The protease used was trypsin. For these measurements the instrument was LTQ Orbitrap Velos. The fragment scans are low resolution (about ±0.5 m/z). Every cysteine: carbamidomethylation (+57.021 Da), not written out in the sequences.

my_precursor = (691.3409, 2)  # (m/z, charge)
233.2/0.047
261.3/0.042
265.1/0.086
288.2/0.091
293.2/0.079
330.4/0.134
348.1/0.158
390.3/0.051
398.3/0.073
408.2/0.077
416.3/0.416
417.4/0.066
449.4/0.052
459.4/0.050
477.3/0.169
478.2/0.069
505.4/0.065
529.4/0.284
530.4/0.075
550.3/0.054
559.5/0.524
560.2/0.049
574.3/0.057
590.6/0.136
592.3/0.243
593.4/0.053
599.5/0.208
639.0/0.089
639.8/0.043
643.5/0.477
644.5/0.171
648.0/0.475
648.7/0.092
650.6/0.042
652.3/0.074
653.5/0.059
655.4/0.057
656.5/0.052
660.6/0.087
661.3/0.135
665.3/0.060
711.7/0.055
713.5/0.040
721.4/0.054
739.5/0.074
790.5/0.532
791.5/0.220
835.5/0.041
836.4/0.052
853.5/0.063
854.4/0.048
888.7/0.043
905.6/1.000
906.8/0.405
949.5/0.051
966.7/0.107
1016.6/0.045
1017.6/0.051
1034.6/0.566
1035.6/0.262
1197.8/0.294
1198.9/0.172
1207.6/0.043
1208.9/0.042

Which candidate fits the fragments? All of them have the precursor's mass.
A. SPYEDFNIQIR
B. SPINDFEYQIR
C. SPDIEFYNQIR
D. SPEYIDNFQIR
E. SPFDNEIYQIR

A, sequence SPYEDFNIQIR. b and y ions matched in the spectrum: 17 for A, 7 for B, 8 for C, 10 for D and 7 for E.

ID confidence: 0.99
Fragment ions:
288.2  y2
416.3  y3
529.4  y4
643.5  y5
790.5  y6
905.6  y7
1034.6  y8
1197.8  y9
599.5  y9^2+
648.0  y10^2+
348.1  b3
477.3  b4
592.3  b5
853.5  b7
966.7  b8
1207.6  b10
398.3  y3-H2O
1016.6  y8-H2O
1017.6  y8-NH3
590.6  y9-H2O^2+
639.0  y10-H2O^2+
459.4  b4-H2O
574.3  b5-H2O
721.4  b6-H2O
835.5  b7-H2O
836.4  b7-NH3
949.5  b8-NH3
417.4  y3 13C
478.2  b4 13C
530.4  y4 13C
593.4  b5 13C
644.5  y5 13C
791.5  y6 13C
906.8  y7 13C
1035.6  y8 13C
1198.9  y9 13C